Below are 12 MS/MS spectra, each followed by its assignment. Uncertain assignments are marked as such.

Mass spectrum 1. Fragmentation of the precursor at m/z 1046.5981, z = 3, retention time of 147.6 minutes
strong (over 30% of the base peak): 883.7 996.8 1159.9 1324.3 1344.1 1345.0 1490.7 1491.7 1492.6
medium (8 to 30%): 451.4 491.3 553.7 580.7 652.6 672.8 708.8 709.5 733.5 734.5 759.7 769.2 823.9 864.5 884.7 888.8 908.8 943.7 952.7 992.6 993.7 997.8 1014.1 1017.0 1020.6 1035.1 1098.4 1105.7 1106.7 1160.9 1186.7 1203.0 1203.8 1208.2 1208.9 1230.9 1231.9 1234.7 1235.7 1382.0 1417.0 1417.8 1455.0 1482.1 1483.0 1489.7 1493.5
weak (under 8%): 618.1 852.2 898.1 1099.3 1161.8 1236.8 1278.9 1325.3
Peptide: (+304.21)-ADLEMQIESLTEELAYLK(+304.21)K(+304.21) selected as M+1 0.15 / (+304.21)-ADLEMQ(+0.98)IESLTEELAYLK(+304.21)K(+304.21) 0.10 / another sequence or form 0.75
The 1 Da shift has two readings: isotope or deamidation.
Neutral mass: 3136.772 Da (M+1 peak)
Peak identities (best match):
y6 or b18++	1344.1
y2	883.7
y4	1159.9
y3	996.8
y7-H2O	1455.0
b4	733.5
y1	451.4
y4 M+1	1160.9
b6	992.6
y5	1230.9
y5 M+1	1231.9
b8	1234.7
y2 M+1	884.7
b6 M+1	993.7
b8 M+1	1235.7
y3 M+1	997.8
b7	1105.7
b10-NH3	1417.8
y4++	580.7
b11-H2O++	759.7
b2	491.3
y15++	1203.0
b7 M+1	1106.7
b5	864.5
y12++	1017.0
b4 M+1	734.5
b9-H2O++	652.6
y10++	908.8
y9++	852.2
b8++	618.1

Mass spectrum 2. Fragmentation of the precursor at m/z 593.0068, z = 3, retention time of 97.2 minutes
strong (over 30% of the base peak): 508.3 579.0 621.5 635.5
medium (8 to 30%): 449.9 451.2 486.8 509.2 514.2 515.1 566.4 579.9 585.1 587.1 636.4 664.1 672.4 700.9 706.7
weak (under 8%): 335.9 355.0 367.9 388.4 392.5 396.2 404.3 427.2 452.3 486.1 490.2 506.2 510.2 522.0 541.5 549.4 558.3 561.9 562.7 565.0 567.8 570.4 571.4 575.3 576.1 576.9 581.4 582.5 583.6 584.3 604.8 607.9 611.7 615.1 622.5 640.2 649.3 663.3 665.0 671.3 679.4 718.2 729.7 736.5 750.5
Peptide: (+304.21)-VHELN(+0.98)EEIGK(+304.21) 0.90
Precursor error: +4.0 ppm
Neutral mass: 1775.999 Da
Order not fixed by the main ion series: H2-N5
Peak identities:
b7++	579.0
y2	508.3
b8++	635.5
y3	621.5
y1	451.2
b9++	664.1
b5++	449.9
precursor-H2O+++	587.1
y2 M+1	509.2
b6++	514.2
y4	750.5
y3 M+1	622.5
y1 M+1	452.3
b1	404.3

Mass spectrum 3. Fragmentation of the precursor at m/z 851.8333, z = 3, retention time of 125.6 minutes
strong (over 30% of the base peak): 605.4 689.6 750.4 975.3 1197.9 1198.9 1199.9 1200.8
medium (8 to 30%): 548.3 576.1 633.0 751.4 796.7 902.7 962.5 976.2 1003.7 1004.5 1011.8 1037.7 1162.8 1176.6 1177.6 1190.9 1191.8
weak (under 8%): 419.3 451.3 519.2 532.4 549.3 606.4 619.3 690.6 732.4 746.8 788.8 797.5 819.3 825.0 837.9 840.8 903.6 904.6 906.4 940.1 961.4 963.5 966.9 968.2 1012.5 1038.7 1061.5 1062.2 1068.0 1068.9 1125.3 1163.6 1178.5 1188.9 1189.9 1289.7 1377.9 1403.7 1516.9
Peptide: (+304.21)-NISMPDVDLNLK(+304.21)GPK(+304.21) 0.99
Precursor error: -1.5 ppm
Protein's organism: Homo sapiens
Neutral mass: 2552.478 Da
Order not fixed by the main ion series: P5-D6
Peak identities:
b12++	975.3
y7++	689.6
y3	605.4
b4	750.4
y9++	796.7
y11++	902.7
b13++	1003.7
b6	962.5
b8	1176.6
y13++	1011.8
y2	548.3
y4	1037.7
y5++	576.1
y6++	633.0
b8 M+1	1177.6
b4 M+1	751.4
y1	451.3
b3	619.3
b1	419.3
y3 M+1	606.4
y12++	968.2
b6 M+1	963.5
b2	532.4
b4-H2O	732.4
b7	1061.5
y4 M+1	1038.7
b9	1289.7
y2 M+1	549.3
y7	1377.9
y14++	1068.0
b11	1516.9
b10	1403.7

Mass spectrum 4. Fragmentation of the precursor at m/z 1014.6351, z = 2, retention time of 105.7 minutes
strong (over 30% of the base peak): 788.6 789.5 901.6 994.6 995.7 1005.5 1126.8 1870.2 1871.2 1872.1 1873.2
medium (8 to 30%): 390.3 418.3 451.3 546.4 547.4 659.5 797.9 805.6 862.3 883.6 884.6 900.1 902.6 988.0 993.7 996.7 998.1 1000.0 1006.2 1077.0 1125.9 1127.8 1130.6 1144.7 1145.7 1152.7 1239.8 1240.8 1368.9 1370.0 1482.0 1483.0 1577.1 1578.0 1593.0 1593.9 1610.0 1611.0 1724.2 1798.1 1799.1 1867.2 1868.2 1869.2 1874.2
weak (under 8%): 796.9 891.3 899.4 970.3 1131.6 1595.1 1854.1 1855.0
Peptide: (+304.21)-LQLEIDQK(+304.21)K(+304.21) selected as M+1 0.75 / (+304.21)-LQLEIDQ(+0.98)K(+304.21)K(+304.21) 0.25
The 1 Da shift has two readings: isotope or deamidation.
Protein's organism: Homo sapiens
Neutral mass: 2027.256 Da (M+1 peak)
Peak identities (best match):
b4	788.6
y4	1126.8
precursor-H2O++	1005.5
b4 M+1	789.5
b5	901.6
y2 or b5-H2O	883.6
y3-H2O	993.7
y6	1368.9
y5	1239.8
b2	546.4
b3	659.5
y5 M+1	1240.8
y1	451.3
y4 M+1	1127.8
b1	418.3
b8 M+1	1578.0
b8	1577.1
b5 M+1	902.6
y7	1482.0
y6 M+1	1370.0
y7 M+1	1483.0
y8++	805.6
y8	1610.0
b7	1144.7
y8 M+1	1611.0
b7 M+1	1145.7
b2 M+1	547.4
y8-NH3	1593.0
a1	390.3

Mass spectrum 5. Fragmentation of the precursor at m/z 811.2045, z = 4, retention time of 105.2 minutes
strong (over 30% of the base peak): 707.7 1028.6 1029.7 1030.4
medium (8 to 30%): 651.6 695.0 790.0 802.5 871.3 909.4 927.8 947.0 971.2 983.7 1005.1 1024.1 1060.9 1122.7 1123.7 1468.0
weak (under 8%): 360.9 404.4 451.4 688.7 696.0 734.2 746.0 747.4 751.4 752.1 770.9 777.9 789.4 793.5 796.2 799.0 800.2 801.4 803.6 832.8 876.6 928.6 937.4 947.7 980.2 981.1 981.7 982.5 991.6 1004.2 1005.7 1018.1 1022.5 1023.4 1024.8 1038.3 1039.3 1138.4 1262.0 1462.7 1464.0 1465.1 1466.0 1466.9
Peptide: (+304.21)-VITEEMN(+0.98)GK(+304.21)EISPGSGPGEIRK(+304.21) 0.95
Precursor error: +1.3 ppm
Protein's organism: Homo sapiens
Neutral mass: 3240.789 Da
Order not fixed by the main ion series: T3-E5, M6-N7, G8-E10, P13-E19, I20-R21
Peak identities:
y15+++	707.7
b7	1122.7
y21+++	947.0
y10++	651.6
y11++	695.0
b12++	971.2
b10++	871.3
b7 M+1	1123.7
b11++	927.8
y15++ or y7	1060.9
y20+++	909.4
b19++	1262.0
b5	876.6
y3++	360.9
b1	404.4
y1	451.4

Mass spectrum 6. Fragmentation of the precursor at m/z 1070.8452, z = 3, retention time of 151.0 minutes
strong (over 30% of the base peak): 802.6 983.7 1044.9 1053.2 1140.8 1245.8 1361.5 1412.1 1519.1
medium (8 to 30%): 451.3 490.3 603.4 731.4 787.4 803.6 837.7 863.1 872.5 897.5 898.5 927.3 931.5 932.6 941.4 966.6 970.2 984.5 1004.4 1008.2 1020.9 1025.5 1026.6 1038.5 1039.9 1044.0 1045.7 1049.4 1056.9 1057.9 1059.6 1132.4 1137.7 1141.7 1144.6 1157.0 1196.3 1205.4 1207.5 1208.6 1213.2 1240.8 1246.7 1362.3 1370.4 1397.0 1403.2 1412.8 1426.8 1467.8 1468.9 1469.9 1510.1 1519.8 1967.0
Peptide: (+304.21)-ADDAGAAGGPGGPGGPGM(+15.99)GNRGGFRGGFGSGIR selected as M+3 0.30 / (+304.21)-ADDAGAAGGPGGPGGP(+15.99)GMGNRGGFRGGFGSGIR selected as M+3 0.30 / (+304.21)-ADDAGAAGGPGGPGGPGM(+15.99)GN(+0.98)RGGFRGGFGSGIR selected as M+2 0.10 / another sequence or form 0.30
Neutral mass: 3209.514 Da (M+3 peak)
Peak identities (best match):
b15	1412.8
b6-H2O	787.4
y19++	927.3
b22++	1049.4
b21++	1020.9
b11	1144.6
a10	1059.6
y21++	1004.4

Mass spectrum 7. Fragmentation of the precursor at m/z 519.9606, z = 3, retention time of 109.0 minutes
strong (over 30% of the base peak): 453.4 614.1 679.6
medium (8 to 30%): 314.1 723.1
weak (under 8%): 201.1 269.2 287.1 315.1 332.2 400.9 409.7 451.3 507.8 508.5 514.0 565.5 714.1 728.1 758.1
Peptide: ISMPDVDLHVK(+304.21) 0.99
Precursor error: +2.7 ppm
Protein's organism: Homo sapiens
Neutral mass: 1556.860 Da
Order not fixed by the main ion series: P4-D7, L8-V10
Peak identities:
y8++	614.1
y9+++	453.4
y9++	679.6
y10++	723.1
b3-H2O	314.1
y4++	400.9
y8+++	409.7
b7	758.1
b2	201.1
y1	451.3

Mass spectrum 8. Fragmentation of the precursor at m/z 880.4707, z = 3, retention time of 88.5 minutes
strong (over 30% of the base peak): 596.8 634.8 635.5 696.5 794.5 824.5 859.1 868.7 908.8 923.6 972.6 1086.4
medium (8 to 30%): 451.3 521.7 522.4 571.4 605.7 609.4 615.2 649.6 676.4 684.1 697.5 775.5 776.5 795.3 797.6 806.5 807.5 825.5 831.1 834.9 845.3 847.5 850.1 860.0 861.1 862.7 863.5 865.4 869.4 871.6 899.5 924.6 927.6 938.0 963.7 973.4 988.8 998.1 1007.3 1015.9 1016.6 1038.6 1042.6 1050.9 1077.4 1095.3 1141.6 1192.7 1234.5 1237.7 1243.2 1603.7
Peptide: (+304.21)-TQIEHEVSSSGQEVQSSAK(+304.21) 0.99
Precursor error: +7.9 ppm
Protein's organism: Homo sapiens
Neutral mass: 2638.390 Da
Order not fixed by the main ion series: T1-E6, G11-Q12
Peak identities:
b15++	972.6
b13++	859.1
b14++	908.8
y4	696.5
y5	824.5
b12++	794.5
y6	923.6
y3	609.4
y2	522.4
b13-H2O++	850.1
y1	451.3
b18++	1095.3
b7++	571.4
y5-NH3	807.5
b6++	521.7
b16++	1015.9
y6 M+1	924.6
b8++	615.2
y4 M+1	697.5
b6	1042.6
b9-H2O++	649.6
b14-H2O++	899.5
b7	1141.6
y5 M+1	825.5
b15-H2O++	963.7
y9	1237.7
y5-H2O	806.5

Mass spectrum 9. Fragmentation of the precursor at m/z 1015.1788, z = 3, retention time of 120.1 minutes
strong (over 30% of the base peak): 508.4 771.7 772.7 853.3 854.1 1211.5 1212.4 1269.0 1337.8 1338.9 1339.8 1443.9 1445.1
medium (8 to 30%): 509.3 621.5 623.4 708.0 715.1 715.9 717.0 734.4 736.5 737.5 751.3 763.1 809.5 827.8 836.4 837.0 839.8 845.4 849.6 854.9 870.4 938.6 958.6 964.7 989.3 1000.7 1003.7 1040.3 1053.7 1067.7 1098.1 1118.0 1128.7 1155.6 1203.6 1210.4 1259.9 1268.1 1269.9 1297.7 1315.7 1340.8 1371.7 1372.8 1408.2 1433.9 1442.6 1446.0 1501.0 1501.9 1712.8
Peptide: (+304.21)-TQTVC(+57.02)N(+0.98)FTDGALVQHQEWDGK(+304.21) 0.60 / (+304.21)-TQTVC(+57.02)NFTDGALVQHQEWDGK(+304.21) selected as M+1 0.05 / another sequence or form 0.35
The 1 Da shift has two readings: isotope or deamidation.
Neutral mass: 3042.515 Da
Peak identities (best match):
b19++	1269.0
y2	508.4
b18++	1211.5
y7	1203.6
b17++	1118.0
b16++	1053.7
y12++	836.4
b4	734.4
b9	1372.8
y4	809.5
b11++	751.3
y17++	1155.6
y5	938.6
y2 M+1	509.3
y3	623.4
b15++	989.3
b13	1712.8

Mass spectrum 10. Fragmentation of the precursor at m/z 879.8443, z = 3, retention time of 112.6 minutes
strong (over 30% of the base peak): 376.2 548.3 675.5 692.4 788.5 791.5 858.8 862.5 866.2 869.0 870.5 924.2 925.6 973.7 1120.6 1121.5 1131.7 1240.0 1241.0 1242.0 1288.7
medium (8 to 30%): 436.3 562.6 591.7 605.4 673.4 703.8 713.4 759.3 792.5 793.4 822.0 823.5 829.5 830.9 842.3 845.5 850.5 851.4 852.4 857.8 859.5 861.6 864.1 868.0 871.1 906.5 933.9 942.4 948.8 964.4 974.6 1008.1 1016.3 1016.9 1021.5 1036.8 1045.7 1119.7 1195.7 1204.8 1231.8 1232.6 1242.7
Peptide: none found
Neutral mass: 2636.511 Da

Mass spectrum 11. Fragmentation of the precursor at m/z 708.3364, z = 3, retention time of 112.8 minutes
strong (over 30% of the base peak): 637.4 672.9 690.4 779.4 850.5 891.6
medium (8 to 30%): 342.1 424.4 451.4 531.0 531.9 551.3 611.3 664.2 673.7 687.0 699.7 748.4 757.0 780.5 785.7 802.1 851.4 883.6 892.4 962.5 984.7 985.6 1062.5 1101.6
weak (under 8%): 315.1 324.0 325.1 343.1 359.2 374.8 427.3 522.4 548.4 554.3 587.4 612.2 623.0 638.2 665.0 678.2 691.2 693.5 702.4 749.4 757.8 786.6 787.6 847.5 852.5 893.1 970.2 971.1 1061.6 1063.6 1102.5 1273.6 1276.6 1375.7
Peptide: (+304.21)-MDIDAPDVDVHGPDWH 0.99
Precursor error: +5.8 ppm
Protein's organism: Homo sapiens
Neutral mass: 2121.987 Da
Order not fixed by the main ion series: M1-D2, I3-D4, P6-D7, P13-D14
Peak identities:
b14++	891.6
y12++	672.9
y11++	637.4
b5	850.5
b4	779.4
b15++	984.7
y5	611.3
y2	342.1
b11++	757.0
b5 M+1	851.4
y6	748.4
b4 M+1	780.5
y8	962.5
b2	551.3
b7	1062.5
b12++	785.7
y7++	424.4
y9-H2O++	522.4
b9	1276.6
y6 M+1	749.4
precursor-H2O+++	702.4
y9	1061.6
b10	1375.7
b7 M+1	1063.6
y5 M+1	612.2
y6++	374.8
y7	847.5
y11	1273.6
y4	554.3

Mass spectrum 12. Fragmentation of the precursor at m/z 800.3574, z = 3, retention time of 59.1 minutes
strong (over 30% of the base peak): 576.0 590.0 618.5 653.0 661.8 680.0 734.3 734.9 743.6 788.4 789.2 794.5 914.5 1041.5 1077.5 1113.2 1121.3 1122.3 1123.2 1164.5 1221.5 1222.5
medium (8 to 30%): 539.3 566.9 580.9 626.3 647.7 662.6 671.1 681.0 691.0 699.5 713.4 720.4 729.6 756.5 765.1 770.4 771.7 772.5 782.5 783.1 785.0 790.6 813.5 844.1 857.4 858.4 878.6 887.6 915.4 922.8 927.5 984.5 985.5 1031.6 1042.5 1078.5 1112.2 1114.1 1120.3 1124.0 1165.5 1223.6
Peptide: (+304.21)-SYGSGGGGGGHGSYGSGSSSGGYR 0.99
Precursor error: +0.4 ppm
Protein's organism: Homo sapiens
Neutral mass: 2398.050 Da
Order not fixed by the main ion series: S1-G6, S20-G22
Peak identities:
b11++	590.0
y13	1221.5
b12++	618.5
y10	914.5
b13++	661.8
b10	1041.5
y13 M+1	1222.5
y11	1077.5
b23++	1113.2
y14++	680.0
b14++	743.6
y12	1164.5
y10 M+1	915.4
y8	770.4
y9	857.4
y11 M+1	1078.5
b10 M+1	1042.5
b5 or y17-H2O++	756.5
y12 M+1	1165.5
b9	984.5
b4 or y15-H2O++	699.5
y6	626.3
b18++	887.6
b6	813.5
y9 M+1	858.4
y7	713.4
b18-H2O++	878.6
b22++	1031.6
b9 M+1	985.5
b17++	844.1
y5	539.3
b8	927.5

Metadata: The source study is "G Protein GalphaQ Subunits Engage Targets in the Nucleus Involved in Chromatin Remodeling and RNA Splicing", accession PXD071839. The sample was taken from Homo sapiens. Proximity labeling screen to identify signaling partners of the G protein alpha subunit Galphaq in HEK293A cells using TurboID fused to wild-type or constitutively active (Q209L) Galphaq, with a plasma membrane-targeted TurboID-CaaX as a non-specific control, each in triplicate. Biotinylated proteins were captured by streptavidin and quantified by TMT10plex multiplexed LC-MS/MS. Sample conditions: strain: HEK293A; material: cells; extract: streptavidin pulldown of biotinylated proteins; multiplexed conditions: Galphaq(Q209L)-TurboID, Galphaq(wild type)-TurboID, TurboID-CaaX control. Digest: trypsin. MS2 spectra: CID, acquired on Orbitrap Fusion. Fragment m/z values are accurate only to about 0.5.